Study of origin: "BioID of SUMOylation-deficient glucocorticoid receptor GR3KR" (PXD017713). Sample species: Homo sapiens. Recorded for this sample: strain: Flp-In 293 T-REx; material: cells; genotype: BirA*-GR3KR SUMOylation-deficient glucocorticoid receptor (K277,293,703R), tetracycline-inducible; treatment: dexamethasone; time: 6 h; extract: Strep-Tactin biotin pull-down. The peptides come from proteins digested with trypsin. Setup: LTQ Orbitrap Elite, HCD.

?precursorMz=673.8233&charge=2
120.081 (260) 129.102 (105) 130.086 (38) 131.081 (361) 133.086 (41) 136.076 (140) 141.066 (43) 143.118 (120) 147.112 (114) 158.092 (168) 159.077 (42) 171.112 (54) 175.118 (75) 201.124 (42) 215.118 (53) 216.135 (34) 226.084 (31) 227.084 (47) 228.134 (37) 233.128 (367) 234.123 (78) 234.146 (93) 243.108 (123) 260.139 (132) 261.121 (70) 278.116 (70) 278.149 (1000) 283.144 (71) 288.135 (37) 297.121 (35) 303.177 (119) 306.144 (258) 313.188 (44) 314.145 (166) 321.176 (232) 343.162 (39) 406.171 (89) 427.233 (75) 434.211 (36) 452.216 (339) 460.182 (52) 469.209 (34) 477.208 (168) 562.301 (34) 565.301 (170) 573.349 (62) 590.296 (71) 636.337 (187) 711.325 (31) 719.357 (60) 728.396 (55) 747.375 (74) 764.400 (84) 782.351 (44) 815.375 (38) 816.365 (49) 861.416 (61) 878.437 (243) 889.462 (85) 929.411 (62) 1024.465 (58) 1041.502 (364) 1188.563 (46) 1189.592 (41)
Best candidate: (cam)-TFYNQAIMSSK (0.80)
Precursor neutral mass: 1345.632 Da
Peak annotations: 147.112 y1+, 234.146 y2+, 321.176 y3+, 452.216 y4+, 565.301 y5+, 636.337 y6+, 764.400 y7+, 878.437 y8+, 1041.502 y9+, 1188.563 y10+, 159.077 b1+, 306.144 b2+, 469.209 b3+, 782.351 b6+, 129.102 y1-H2O+, 130.086 y1-NH3+, 216.135 y2-H2O+, 434.211 y4-H2O+, 747.375 y7-NH3+, 861.416 y8-NH3+, 1024.465 y9-NH3+, 288.135 b2-H2O+, 131.081 a1+, 278.149 a2+, 243.108 int(NQ), 313.188 int(QAI), 314.145 int(NQA), 406.171 int(YNQ), 427.233 int(NQAI), 477.208 int(YNQA), 120.081 imm F, 136.076 imm Y